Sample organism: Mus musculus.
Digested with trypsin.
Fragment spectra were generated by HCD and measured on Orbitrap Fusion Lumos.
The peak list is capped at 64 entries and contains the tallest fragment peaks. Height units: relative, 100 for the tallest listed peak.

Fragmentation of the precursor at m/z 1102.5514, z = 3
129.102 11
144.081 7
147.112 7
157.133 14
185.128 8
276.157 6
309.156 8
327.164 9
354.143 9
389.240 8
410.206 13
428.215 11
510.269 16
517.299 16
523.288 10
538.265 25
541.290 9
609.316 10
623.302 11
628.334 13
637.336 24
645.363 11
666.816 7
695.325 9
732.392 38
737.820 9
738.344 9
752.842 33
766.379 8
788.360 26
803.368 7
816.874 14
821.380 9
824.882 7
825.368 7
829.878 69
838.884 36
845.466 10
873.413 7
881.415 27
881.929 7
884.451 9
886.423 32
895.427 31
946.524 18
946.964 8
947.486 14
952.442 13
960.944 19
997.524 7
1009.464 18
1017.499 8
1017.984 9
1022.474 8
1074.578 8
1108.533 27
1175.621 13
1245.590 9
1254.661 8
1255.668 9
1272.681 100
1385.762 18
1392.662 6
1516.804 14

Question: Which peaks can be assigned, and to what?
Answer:
y12: 1272.68
b17-H2O 2+: 829.88
y7: 732.39
b17 2+: 838.88
b15 2+: 752.84
b18-H2O 2+: 886.42
b18 2+: 895.43
b8: 881.42
b11: 1108.53
b16 2+: 788.36
b5: 538.27
b6: 637.34
b19 2+: 960.94
y13: 1385.76
y9: 946.52
b10: 1009.46
y5: 517.30
a5: 510.27
y14: 1516.80
a2: 157.13
b9: 952.44
y6-NH3: 628.33
y11: 1175.62
y6: 645.36
b12 2+: 623.30
y1-H2O: 129.10
int. PTQT: 428.22
y8: 845.47
b12: 1245.59
b14 2+: 695.33
y12-NH3: 1255.67
int. SEH: 354.14
y10: 1074.58
b2: 185.13
b20 2+: 1017.50
y12-H2O: 1254.66
y3: 389.24
b7: 766.38
y1: 147.11
b13 2+: 666.82
y2: 276.16

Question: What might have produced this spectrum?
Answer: AISEHVEDAGVHSGDATLMLPTQTISQGAIEK (high, 99%)

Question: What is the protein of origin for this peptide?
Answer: Carbamoyl-phosphate synthase [ammonia], mitochondrial (Cps1, Q8C196), residues 1191 to 1222.

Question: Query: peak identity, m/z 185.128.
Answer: m/z 185.128 is labelled b2, which refers to the first 2 residues (AI), charge 1+.

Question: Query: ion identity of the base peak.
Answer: At m/z 1272.681: y12, corresponding to the last 12 residues (PTQTISQGAIEK), charge 1+.

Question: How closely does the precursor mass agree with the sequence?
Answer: The m/z should be 1102.5488 in theory, so the error is +2.4 ppm.